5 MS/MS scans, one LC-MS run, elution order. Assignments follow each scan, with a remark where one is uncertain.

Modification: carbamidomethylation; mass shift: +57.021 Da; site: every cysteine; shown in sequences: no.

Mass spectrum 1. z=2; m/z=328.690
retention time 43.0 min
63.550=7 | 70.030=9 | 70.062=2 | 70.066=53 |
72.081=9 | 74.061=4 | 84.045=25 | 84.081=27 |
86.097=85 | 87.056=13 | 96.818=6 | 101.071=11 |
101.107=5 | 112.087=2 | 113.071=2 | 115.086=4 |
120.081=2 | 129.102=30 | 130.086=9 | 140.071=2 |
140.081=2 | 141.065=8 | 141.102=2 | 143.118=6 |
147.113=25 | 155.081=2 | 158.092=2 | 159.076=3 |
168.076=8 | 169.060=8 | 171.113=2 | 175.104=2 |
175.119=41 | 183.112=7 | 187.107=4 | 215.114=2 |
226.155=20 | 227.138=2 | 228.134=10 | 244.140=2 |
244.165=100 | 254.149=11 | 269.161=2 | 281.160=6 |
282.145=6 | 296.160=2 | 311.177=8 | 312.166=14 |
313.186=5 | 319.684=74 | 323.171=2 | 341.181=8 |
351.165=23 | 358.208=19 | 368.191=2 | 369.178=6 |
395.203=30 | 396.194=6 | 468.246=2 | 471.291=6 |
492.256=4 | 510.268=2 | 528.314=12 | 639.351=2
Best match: unidentified

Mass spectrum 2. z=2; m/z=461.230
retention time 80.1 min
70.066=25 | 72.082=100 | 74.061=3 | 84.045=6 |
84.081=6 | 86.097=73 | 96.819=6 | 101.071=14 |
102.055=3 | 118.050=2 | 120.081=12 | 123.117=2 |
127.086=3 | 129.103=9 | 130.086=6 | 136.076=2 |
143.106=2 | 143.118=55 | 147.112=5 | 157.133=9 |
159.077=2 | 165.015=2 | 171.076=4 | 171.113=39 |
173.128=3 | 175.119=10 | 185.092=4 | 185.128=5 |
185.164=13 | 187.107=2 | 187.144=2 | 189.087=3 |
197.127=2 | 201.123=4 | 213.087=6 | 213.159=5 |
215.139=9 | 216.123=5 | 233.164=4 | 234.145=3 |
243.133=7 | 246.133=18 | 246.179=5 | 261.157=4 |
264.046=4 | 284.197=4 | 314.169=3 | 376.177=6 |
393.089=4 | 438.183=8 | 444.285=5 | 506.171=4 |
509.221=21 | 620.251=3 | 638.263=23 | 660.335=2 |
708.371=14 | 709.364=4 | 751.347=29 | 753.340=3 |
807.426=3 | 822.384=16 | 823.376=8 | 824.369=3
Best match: not identified

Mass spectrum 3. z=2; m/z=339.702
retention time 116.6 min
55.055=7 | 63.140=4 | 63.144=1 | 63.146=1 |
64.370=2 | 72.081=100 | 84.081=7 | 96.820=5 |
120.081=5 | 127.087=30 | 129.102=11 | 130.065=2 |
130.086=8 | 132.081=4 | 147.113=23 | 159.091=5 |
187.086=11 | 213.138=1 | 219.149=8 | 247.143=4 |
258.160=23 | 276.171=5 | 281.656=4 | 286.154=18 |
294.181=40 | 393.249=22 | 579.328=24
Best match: unknown

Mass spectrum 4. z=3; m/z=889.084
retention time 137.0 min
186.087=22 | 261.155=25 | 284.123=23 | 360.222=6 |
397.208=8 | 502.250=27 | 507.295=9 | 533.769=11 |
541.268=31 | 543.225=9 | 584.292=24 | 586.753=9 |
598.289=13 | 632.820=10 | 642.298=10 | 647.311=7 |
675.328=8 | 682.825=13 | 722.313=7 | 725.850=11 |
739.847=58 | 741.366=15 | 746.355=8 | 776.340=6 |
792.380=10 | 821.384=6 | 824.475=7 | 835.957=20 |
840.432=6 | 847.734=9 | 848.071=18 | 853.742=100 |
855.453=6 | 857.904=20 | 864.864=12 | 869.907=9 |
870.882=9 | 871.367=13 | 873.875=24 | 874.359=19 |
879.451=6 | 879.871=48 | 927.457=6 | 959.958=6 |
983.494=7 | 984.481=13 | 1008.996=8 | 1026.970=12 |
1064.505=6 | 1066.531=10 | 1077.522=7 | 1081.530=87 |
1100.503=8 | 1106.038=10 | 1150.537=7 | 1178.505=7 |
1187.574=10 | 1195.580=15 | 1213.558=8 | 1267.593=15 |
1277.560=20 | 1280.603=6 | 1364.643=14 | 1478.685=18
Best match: unidentified

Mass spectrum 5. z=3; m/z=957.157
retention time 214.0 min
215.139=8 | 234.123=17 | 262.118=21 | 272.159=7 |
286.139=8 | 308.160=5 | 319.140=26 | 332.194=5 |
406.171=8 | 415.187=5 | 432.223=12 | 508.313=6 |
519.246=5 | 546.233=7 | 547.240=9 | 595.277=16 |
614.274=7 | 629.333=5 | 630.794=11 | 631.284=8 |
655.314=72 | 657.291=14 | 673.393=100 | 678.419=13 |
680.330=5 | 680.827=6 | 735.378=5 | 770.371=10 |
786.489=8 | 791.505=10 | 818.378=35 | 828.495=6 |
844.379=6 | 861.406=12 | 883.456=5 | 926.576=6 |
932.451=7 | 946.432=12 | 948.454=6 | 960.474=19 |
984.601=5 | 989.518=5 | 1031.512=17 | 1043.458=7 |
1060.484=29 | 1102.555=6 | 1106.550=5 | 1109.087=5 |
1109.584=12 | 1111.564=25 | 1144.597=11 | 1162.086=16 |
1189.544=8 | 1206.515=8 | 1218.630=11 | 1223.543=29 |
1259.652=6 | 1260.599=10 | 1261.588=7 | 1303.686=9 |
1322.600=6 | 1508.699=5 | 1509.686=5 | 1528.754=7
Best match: no confident match

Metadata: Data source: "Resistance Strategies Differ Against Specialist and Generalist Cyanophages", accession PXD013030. Sample conditions: organism: Synechococcus; treatment: cyanophage infection. Digestion enzyme: trypsin. Precursors were fragmented using HCD; instrument: Q Exactive.